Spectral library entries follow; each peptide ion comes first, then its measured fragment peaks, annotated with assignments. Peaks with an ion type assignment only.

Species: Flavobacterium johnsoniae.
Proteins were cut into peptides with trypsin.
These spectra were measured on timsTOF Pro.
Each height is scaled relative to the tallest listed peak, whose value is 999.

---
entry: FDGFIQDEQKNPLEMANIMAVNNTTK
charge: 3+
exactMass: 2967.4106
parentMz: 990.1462
masses: [349.205, 463.257, 552.285, 577.297, 580.269, 676.363, 747.393, 831.390, 878.439, 888.414, 896.919, 932.436, 980.943, 1037.493, 1073.519, 1105.562, 1176.594, 1208.552, 1532.737, 1646.830, 1863.857, 1977.912, 2090.992, 2222.042, 2392.124, 2968.431]
heights: [27, 26, 22, 103, 40, 137, 86, 29, 313, 16, 49, 80, 43, 58, 27, 159, 48, 24, 76, 48, 124, 166, 358, 95, 184, 999]
assignment: ["y3+", "y4+", "a5+", "y5+", "b5+", "y6+", "y7+", "b14++", "y8+", "b15-NH3++", "b15++", "b16++", "b17-NH3++", "b18-NH3++", "y19++", "y10+", "y11+", "b10+", "b13+", "y15+", "b16+", "b17+", "b18+", "b19+", "b21+", "parent+"]
Probability correct: 99%

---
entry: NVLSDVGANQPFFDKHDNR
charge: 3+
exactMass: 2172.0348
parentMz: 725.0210
masses: [214.121, 289.162, 327.203, 529.267, 541.248, 588.284, 616.290, 653.979, 744.862, 764.865, 765.360, 773.359, 871.901, 923.926, 942.952, 1175.557, 1644.795, 1759.811, 1959.934]
heights: [185, 165, 232, 73, 58, 147, 63, 87, 162, 54, 59, 314, 58, 630, 71, 138, 176, 219, 999]
assignment: ["b2+", "y2+", "b3+", "b5+", "y4+", "y9++", "y16+++", "y17+++", "y12++", "y13-NH3++", "y13-NH3++ 13C", "y13++", "y15-NH3++", "y16++", "b17++", "y9+", "y14+", "y15+", "y17+"]
Probability correct: 99%

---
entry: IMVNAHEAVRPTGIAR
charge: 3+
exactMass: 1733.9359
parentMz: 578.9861
masses: [299.172, 464.589, 470.787, 526.304, 535.309, 561.294, 603.842, 614.360, 639.354, 688.866, 696.380, 696.880, 736.904, 802.919, 923.537, 1490.818, 1621.862, 1734.944]
heights: [10, 23, 21, 15, 39, 19, 51, 40, 36, 32, 143, 144, 18, 27, 12, 713, 282, 999]
assignment: ["y6-NH3++", "y13+++", "y9++", "y10-H2O++", "y10++", "b10++", "y11++", "y6+", "y12++", "b13++", "y13++", "y13++ 13C", "y14-H2O++", "y15-NH3++", "y9-NH3+", "y14+", "y15+", "parent+"]
Probability correct: 99%

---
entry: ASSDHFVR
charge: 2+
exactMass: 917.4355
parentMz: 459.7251
masses: [274.190, 323.136, 421.253, 424.210, 450.717, 558.310, 645.269, 742.352, 744.329, 760.378, 918.446]
heights: [115, 74, 228, 271, 167, 999, 61, 79, 115, 290, 396]
assignment: ["y2+", "b6++", "y3+", "y7++", "parent-H2O++", "y4+", "b6+", "y6-H2O+", "b7+", "y6+", "parent+"]
Probability correct: 99%